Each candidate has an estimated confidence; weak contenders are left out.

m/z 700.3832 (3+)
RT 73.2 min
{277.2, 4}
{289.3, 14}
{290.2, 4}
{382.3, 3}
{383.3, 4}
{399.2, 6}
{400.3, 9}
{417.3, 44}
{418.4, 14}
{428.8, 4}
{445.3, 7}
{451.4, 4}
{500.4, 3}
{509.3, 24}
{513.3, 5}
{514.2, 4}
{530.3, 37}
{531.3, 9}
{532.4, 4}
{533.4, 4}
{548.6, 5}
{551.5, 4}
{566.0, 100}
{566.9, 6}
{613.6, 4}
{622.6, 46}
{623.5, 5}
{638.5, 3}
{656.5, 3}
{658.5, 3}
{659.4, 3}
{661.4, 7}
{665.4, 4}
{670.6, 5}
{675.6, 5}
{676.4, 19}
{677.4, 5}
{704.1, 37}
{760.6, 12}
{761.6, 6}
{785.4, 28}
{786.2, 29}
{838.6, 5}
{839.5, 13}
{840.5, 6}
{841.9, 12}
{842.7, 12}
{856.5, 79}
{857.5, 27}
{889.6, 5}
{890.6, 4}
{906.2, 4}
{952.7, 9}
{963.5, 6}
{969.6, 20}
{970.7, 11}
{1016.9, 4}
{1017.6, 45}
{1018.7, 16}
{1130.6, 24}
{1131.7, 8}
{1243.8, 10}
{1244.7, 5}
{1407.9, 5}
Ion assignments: y(2) +NR 289.3; y(3) +Q 417.3; y(4) +L 530.3; y(6) +YY 856.5; y(6)²⁺ 428.8; y(7) +L 969.6; y(10)²⁺ +EQL 670.6; b(3) +[+304.2054]-LNE 661.4; b(4) +V 760.6; b(5) +E 889.6; b(6) +Q 1017.6; b(6)²⁺ 509.3; b(7) +L 1130.6; b(7)²⁺ 566.0; b(8) +L 1243.8; b(8)²⁺ 622.6; b(9)²⁺ +Y 704.1; b(10)²⁺ +Y 785.4; b(12)²⁺ +LQ 906.2; y(3)-H2O 399.2; y(3)-NH3 400.3; y(5)-NH3 676.4; y(6)-H2O 838.6; y(6)-NH3 839.5; b(8)-H2O²⁺ 613.6; y(13)²⁺ or b(11)²⁺ 841.9; y(4)+i 531.3; y(5)-NH3+i 677.4; b(4)+i 761.6; y(6)-NH3+i 840.5; y(6)+i 857.5; y(7)+i 970.7; b(6)+i 1018.7; b(7)+i 1131.7; b(8)+i 1244.7
Sequences that fit:
- [+304.2054]-LNEVEQLLYYLQNR (confidence 99%)
Modified residues: an iTRAQ 8-plex tag on the N-terminus | Calculated mass: 2098.1366 Da | Error: -4.2 ppm | Matched intensity: 80% | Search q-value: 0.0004

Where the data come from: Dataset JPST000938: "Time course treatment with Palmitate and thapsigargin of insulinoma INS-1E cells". Species sampled: Rattus rattus. Proteins digested, iTRAQ 8-plex labelled, pooled, fractionated by liquid chromatography (fractions each run separately), analysed by LC-MS/MS on LTQ Orbitrap Velos. Sample details: material: INS-1E insulinoma cells; strain: INS-1E. The sample was digested using trypsin. Data were collected with CID fragmentation on LTQ Orbitrap Velos. Low-resolution MS/MS; allow 0.5 m/z on fragment masses.